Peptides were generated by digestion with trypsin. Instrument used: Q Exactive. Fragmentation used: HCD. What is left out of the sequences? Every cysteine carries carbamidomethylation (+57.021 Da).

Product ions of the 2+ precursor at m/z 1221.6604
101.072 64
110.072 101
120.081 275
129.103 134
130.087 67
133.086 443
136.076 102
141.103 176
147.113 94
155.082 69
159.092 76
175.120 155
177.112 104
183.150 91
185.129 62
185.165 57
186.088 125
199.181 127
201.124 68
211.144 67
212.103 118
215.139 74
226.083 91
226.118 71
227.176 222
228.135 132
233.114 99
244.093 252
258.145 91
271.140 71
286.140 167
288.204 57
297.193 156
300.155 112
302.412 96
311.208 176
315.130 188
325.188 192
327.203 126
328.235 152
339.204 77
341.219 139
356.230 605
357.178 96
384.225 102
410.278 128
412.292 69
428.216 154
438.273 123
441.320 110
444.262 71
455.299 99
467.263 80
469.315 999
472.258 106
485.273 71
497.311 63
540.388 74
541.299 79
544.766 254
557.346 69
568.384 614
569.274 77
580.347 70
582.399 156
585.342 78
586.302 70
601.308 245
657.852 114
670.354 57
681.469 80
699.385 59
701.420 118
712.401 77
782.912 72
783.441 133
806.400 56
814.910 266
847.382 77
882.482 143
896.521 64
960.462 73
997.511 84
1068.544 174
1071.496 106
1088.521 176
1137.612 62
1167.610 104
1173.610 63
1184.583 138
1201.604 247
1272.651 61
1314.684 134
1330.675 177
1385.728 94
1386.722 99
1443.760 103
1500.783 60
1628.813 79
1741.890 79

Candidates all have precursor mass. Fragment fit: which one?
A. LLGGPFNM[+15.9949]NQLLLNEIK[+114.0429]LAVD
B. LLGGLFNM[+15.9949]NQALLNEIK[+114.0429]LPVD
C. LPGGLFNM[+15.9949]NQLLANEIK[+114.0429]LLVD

C (LPGGLFNM[+15.9949]NQLLANEIK[+114.0429]LLVD).

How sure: near certain, 98%
Fragment matches: y2 at 233.114 | y5 at 701.420 | b2 at 211.144 | b4 at 325.188 | b5 at 438.273 | b6 at 585.342 | b7 at 699.385 | b9 at 960.462 | b10 at 1088.521 | b11 at 1201.604 | b12 at 1314.684 | b13 at 1385.728 | b15 at 1628.813 | b16 at 1741.890 | b10-NH3 at 1071.496 | b11-CH4SO at 1137.612 | b11-NH3 at 1184.583 | a2 at 183.150 | a4 at 297.193 | a5 at 410.278 | a6 at 557.346 | a11 at 1173.610 | imm(Q) at 101.072 | imm(F) at 120.081 | b13 isotope at 1386.722
Likely co-fragmented peptide: DGIFSESTFNSPQGVAIMNNIIYVADTENHLIR, 3+, precursor 1222.60. Ions: y1 at 175.120 | b3 at 286.140 | y2 at 288.204 | y7 at 882.482 | y8 at 997.511 | y9 at 1068.544 | y10 at 1167.610 | y11 at 1330.675 | y12 at 1443.760